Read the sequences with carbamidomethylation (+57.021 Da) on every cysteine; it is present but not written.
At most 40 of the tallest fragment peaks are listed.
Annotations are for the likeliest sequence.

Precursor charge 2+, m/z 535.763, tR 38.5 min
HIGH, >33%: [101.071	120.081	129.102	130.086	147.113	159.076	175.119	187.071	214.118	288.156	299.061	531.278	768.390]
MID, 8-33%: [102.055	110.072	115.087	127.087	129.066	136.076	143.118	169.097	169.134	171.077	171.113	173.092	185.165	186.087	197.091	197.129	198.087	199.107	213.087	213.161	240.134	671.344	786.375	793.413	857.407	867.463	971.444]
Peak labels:
147.113 → y1 +K
671.344 → y5
786.375 → y6 +D
857.407 → y7 +A
971.444 → y8 +N
214.118 → b2 +VN
129.102 → y1-H2O
130.086 → y1-NH3
793.413 → y7-CH4SO
197.091 → b2-NH3
136.076 → imm. Y
Candidates:
1. VNADLM[Oxidation]TYK (prob. 99%)
Mods: oxidation on M6 | Molecular formula: C46H75N11O16S | Source protein: THYLAKOID chloroplastic (D9Q98_002888, A0A9D4TUR0) | Residues: 213-221

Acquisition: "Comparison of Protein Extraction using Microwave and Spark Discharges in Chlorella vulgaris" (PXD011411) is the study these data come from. Organism of origin: Chlorella vulgaris. The sample: material: whole cells; treatment: spark discharge; extract: pellet; time: directly processed. enzyme=trypsin. Instrument and fragmentation method: Q Exactive, HCD.